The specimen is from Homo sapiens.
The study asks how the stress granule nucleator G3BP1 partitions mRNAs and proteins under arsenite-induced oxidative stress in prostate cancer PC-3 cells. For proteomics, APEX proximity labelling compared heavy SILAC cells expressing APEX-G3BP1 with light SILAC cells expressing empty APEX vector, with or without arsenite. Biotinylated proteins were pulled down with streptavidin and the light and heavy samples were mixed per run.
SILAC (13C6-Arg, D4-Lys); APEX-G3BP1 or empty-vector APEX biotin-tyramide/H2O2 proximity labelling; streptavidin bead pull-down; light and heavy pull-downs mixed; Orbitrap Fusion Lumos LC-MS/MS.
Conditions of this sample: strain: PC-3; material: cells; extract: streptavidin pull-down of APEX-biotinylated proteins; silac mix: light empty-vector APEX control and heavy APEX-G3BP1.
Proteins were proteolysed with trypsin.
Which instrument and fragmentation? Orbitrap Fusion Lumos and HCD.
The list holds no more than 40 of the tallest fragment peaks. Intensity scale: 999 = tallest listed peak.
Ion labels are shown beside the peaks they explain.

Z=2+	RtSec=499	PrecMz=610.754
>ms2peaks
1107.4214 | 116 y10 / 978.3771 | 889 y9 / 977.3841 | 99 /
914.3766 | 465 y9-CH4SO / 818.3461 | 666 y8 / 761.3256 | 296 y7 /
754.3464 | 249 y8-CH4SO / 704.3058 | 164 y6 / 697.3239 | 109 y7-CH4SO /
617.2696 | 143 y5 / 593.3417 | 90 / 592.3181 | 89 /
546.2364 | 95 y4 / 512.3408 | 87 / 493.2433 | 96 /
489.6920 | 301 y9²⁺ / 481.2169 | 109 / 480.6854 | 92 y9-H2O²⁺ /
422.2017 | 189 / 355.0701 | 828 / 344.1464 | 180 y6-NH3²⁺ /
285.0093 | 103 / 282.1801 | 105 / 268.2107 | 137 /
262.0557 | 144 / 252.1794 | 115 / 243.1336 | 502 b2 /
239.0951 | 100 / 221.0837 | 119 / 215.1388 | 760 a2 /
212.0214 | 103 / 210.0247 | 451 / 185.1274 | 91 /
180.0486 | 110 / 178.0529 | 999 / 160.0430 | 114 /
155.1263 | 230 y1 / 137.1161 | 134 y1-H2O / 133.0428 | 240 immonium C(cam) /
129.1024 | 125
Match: LEC[Carbamidomethyl]GGSAM[Oxidation]EDK[Label:13C(6)15N(2)]
Confidence: confident
Share of listed intensity explained: 56%
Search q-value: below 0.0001
Source protein: Retinaldehyde dehydrogenase 3 (ALDH1A3, P47895)